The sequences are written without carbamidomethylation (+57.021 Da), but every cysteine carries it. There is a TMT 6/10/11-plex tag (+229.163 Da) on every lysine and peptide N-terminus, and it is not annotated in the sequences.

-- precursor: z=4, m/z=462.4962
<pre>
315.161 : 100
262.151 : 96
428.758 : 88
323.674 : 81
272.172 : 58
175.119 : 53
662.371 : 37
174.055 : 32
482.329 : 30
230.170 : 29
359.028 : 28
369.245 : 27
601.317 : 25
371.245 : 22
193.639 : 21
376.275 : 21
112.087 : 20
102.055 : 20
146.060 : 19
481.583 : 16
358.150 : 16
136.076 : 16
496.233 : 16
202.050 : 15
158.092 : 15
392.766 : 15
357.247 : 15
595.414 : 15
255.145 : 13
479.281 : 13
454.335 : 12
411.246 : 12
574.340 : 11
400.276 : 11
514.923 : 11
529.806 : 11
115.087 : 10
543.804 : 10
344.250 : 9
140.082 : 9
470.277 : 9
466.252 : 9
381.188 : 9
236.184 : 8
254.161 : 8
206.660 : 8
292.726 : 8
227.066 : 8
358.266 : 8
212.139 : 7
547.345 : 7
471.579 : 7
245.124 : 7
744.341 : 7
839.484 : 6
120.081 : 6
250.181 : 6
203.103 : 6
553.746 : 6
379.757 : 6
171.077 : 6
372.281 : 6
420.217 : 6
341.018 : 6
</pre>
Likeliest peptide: RLIEDTEDW(diox)RPR
How sure: probable
Modified residues: dioxidation on W9
Elemental formula: C76[13C]4H128N23[15N]O26
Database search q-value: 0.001
Precursor neutral mass: 1845.956 Da
Ion assignments: y(4)-NH3++ 315.161, b(5)++ 428.758, y(4)++ 323.674, y(2) 272.172, y(1) 175.119, b(2)-NH3 482.329, cleaved tag 230.170, b(8)++ 601.317, b(4)++ 371.245, b(1)++ 193.639, Imm-R-NH3 112.087, Imm-E 102.055, y(7)++ 496.233, y(1)-NH3 158.092, b(3)-NH3 595.414, y(2)-NH3 255.145, b(6)++ 479.281, y(3)-NH3 411.246, b(7)++ 543.804, b(6)-H2O++ 470.277, y(5)++ 381.188, y(2)-H2O 254.161, y(5)-NH3 744.341, b(5)-NH3 839.484, b(2)++ 250.181, y(8)++ 553.746

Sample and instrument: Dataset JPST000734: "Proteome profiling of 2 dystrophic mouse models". The sample was prepared from Mus musculus. The protease used was trypsin. For these measurements the instrument was Q Exactive and fragmentation was done by HCD.